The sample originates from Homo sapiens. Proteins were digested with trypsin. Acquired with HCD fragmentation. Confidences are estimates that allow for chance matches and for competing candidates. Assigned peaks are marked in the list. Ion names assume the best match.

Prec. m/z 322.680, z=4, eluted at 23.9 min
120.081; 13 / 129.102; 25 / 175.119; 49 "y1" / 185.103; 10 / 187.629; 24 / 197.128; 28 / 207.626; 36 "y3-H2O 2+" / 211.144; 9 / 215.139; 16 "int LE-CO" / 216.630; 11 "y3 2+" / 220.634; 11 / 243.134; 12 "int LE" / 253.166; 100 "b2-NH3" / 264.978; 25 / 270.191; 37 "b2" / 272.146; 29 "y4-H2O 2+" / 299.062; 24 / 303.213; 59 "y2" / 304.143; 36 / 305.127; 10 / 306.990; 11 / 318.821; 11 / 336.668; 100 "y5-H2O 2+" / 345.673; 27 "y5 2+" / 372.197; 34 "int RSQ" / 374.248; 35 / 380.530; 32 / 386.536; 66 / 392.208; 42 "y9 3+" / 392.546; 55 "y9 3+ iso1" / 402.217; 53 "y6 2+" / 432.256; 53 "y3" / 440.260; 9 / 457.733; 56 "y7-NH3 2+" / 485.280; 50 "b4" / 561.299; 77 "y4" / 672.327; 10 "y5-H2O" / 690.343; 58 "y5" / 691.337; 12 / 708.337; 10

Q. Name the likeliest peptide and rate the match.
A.
* LRSQLEEEKR, almost certain, 99%

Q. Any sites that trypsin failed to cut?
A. Uncut after R2 and K9; total 2.